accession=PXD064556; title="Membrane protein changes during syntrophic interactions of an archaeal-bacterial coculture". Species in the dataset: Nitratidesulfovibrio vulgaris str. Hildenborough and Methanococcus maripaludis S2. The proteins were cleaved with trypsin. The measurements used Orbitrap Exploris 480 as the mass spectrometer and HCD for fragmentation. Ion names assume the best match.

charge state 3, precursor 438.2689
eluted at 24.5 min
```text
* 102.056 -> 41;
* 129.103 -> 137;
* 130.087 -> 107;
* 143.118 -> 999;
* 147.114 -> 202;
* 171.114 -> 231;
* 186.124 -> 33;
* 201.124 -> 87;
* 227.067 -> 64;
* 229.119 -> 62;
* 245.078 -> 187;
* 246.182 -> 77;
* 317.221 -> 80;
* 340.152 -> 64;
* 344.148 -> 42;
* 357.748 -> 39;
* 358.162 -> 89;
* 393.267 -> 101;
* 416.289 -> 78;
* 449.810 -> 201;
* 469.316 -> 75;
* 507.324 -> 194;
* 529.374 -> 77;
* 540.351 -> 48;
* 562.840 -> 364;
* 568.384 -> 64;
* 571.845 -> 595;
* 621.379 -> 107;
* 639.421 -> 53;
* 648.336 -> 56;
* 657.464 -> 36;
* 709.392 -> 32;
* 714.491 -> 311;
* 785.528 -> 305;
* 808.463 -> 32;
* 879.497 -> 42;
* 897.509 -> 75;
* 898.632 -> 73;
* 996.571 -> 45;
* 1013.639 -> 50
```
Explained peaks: 143.118 [a2] | 571.845 [y11++] | 562.840 [y11-H2O++] | 714.491 [y7] | 785.528 [y8] | 171.114 [b2] | 147.114 [y1] | 449.810 [y9++] | 507.324 [y10++] | 245.078 [internal-ED] | 129.103 [y1-H2O] | 130.087 [y1-NH3] | 621.379 [y12++] | 393.267 [y8++] | 358.162 [internal-EDL] | 201.124 [internal-VE-CO] | 317.221 [y3] | 416.289 [y4] | 529.374 [y5] | 246.182 [y2] | 897.509 [b9] | 227.067 [internal-ED-H2O] | 340.152 [internal-EDL-H2O] | 229.119 [internal-VE] | 1013.639 [y10] | 996.571 [b10] | 879.497 [b9-H2O] | 344.148 [internal-VED] | 102.056 [E immonium] | 357.748 [y7++] | 657.464 [y6] | 186.124 [internal-GK]
Peptide candidates:
* AVEDLAGKIVAVK 99%
Modified residues: none
Molecular formula: C59H105N15O18
Calculated mass: 1311.7762 Da
Mass error: +6.6 ppm
Intensity explained: 92%
Bond coverage: 12 of 12
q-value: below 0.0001
Protein's organism: Nitratidesulfovibrio vulgaris
Order not fixed by the main ion series: none